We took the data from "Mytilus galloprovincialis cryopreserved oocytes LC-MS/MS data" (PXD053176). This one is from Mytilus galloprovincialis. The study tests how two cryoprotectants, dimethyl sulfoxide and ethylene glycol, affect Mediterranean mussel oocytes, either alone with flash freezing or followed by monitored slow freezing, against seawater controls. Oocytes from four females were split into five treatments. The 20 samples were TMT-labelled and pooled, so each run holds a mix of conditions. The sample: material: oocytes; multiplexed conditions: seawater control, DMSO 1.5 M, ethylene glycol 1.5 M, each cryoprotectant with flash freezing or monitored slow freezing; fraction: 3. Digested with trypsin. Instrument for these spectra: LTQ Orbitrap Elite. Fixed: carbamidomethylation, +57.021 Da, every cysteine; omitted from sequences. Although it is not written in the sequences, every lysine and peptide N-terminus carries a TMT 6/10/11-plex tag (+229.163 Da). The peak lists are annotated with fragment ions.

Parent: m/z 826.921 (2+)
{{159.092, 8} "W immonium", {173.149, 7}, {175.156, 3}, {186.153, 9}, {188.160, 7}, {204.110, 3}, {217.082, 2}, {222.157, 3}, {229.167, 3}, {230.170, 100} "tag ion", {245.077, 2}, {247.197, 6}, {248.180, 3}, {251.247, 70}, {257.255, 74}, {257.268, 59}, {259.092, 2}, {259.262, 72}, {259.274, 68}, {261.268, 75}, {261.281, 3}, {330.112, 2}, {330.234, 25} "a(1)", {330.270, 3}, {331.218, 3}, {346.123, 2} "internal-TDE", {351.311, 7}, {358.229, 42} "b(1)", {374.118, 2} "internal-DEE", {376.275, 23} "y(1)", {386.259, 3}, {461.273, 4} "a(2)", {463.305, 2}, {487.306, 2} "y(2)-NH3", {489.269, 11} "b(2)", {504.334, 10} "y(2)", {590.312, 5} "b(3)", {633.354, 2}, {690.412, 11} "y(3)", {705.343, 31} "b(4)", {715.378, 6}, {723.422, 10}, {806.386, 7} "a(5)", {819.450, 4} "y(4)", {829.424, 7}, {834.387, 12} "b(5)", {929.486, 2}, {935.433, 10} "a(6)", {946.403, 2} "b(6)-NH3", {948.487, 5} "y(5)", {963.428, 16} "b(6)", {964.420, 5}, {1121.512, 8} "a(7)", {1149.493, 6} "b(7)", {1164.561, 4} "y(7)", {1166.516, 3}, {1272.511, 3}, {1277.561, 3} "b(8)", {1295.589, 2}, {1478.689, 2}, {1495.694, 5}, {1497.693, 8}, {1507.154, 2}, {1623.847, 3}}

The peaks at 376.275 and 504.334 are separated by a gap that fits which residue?
Difference 128.059, in line with glutamine (Q) (residue mass 128.059).

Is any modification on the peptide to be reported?
Modifications to report: none.

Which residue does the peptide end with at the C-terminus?
Lysine, written K.

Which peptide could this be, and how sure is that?
QMTDEEWQK
Estimated confidence: confident, 99%
Close rivals: none in contention

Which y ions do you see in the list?
y1, y2, y3, y4, y5 and y7.

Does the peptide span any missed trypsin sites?
Zero.

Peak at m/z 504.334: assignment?
For m/z 504.334, the assignment is y(2): the last 2 residues (QK), charge 1+.

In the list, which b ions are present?
b1, b2, b3, b4, b5, b6, b7 and b8.